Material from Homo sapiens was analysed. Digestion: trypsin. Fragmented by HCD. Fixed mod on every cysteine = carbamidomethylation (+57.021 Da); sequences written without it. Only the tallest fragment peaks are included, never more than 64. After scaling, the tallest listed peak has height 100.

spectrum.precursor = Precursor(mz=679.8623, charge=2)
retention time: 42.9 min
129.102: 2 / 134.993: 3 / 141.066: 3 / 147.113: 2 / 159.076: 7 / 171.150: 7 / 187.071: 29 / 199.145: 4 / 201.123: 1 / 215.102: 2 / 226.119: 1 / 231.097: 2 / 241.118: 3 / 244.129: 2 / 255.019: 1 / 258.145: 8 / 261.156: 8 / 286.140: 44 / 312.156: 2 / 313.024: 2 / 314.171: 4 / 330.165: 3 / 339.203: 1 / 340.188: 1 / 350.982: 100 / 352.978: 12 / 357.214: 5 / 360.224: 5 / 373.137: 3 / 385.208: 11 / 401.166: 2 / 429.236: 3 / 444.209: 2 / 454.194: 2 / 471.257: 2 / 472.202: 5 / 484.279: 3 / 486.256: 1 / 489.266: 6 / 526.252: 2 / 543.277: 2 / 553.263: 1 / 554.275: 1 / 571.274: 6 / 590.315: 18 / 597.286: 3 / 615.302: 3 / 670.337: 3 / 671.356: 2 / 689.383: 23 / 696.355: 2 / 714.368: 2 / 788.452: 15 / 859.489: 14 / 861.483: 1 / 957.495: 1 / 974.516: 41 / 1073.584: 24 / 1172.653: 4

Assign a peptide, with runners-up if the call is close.
1. GEVVDAVVTQ(deam)VNK (99%)

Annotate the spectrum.
129.102 y1-H2O
147.113 y1
159.076 a2
171.150 internal-VV-CO
187.071 b2
199.145 internal-VV
201.123 internal-VT
215.102 internal-VD
231.097 internal-TQ(deam)
244.129 y2-NH3
258.145 a3
261.156 y2
286.140 b3
312.156 internal-VTQ(deam)-H2O
314.171 internal-VVD
330.165 internal-VTQ(deam)
357.214 a4
360.224 y3
385.208 b4
429.236 internal-VVTQ(deam)
444.209 internal-TQ(deam)VN
471.257 y4-H2O
489.266 y4
543.277 a6
553.263 b6-H2O
571.274 b6
590.315 y5
670.337 b7
689.383 y6
788.452 y7
859.489 y8
957.495 y9-NH3
974.516 y9
1073.584 y10
1172.653 y11

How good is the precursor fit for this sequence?
The calculated value is m/z 679.8617, and the resulting error is +0.8 ppm.

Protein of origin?
DNA-directed RNA polymerase II subunit RPB7 (POLR2G, P62487), residues 82 to 94.

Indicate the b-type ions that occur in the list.
b2, b3, b4, b6 and b7.

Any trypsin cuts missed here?
None present.